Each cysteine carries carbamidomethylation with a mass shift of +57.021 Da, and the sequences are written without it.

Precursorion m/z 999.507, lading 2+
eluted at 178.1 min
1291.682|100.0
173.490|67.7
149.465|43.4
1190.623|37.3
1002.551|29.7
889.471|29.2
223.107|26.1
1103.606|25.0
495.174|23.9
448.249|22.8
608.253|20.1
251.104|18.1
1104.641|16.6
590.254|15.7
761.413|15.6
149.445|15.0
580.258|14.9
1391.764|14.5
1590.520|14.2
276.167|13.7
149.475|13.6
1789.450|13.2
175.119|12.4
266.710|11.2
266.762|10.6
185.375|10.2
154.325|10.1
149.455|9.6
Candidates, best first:
* SYEDLVTSTLQEALATTR (0.99)
Chemical formula: C85H140N22O33; Monoisotopic mass: 1996.9953 Da; Intensity explained: 62%; Backbone bonds with an ion: 12 of 17; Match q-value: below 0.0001; Protein: E3 ubiquitin-protein ligase RNF213 (Rnf213, E9Q555); Measured neutral mass: 1996.999 Da; Residues the ladder does not order: S1-Y2, E3-D4, E12-L14, A15-T16
Ion assignments: 175.12 (y1), 276.17 (y2), 448.25 (y4), 761.41 (y7), 889.47 (y8), 1002.55 (y9), 1103.61 (y10), 1190.62 (y11), 1291.68 (y12), 251.10 (b2), 495.17 (b4), 608.25 (b5), 590.25 (b5-18), 223.11 (a2), 580.26 (a5)

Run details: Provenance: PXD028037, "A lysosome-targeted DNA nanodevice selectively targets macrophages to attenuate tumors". Material from Mus musculus was analysed. Cells lysed in 4% sodium deoxycholate, reduced with DTT, alkylated with iodoacetamide, trypsin digested overnight, SDC removed by TFA precipitation, desalted on Oasis HLB µElution plate; LC-MS/MS on Orbitrap Fusion Lumos. Peptides were produced with trypsin as the protease. Data were collected with HCD fragmentation on Orbitrap Fusion Lumos.